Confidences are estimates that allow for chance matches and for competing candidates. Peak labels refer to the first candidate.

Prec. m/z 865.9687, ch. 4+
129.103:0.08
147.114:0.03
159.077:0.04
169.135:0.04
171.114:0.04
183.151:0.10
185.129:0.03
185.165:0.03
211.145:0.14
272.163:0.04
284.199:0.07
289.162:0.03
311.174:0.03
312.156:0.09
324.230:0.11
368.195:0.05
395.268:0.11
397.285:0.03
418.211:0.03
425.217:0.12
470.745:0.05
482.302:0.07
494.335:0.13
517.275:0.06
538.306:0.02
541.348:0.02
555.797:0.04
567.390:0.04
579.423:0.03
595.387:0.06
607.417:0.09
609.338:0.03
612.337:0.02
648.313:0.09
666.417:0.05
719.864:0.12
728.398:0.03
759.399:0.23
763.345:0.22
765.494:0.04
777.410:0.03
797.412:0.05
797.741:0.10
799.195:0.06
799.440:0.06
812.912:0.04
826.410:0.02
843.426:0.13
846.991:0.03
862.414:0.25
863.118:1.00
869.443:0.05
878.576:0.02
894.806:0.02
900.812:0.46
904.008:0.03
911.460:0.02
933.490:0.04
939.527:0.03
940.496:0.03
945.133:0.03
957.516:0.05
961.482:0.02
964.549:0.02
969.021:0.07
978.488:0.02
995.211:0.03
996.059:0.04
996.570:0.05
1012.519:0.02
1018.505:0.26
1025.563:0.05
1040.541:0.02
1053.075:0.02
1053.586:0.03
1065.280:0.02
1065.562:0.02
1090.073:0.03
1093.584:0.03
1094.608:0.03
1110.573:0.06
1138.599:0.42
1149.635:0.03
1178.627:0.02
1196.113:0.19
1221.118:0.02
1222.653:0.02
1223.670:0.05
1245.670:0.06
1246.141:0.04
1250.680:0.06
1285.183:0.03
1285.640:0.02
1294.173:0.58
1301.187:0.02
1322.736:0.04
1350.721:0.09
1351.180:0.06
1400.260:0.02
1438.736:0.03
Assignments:
289.162: y2
418.211: y3
517.275: y4
648.313: y5
763.345: y6
862.414: y7
961.482: y8
1018.505: y9
1285.640: y12
1040.541: y31^3+
728.398: b7
843.426: b8
470.745: b9^2+
1110.573: b11
555.797: b11^2+
1223.670: b12
612.337: b12^2+
1322.736: b13
846.991: b16^2+
904.008: b17^2+
939.527: b18^2+
996.059: b19^2+
1053.075: b21^2+
1250.680: b26^2+
1301.187: y26-NH3^2+
211.145: b2-NH3
284.199: int VAL
312.156: int DPV
1053.586: b21^2+ isotope
Peptide call: KVNGESLDPVALVEKLNALGGAN(-17.03)GIGVVDMVENR - 35%
Observed mass: 3459.846 Da

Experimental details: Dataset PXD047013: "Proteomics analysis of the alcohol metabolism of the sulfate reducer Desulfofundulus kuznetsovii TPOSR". This sample is of Desulfofundulus sp. TPOSR origin. The sample: strain: TPOSR (DSM 110707); genome: GCF_011393055.1; material: cells; treatment: lactate (20 mM) as electron donor; time: mid-exponential phase. Digestion protease: trypsin. Peptides were fragmented with HCD and the spectra were recorded on Orbitrap Exploris 480.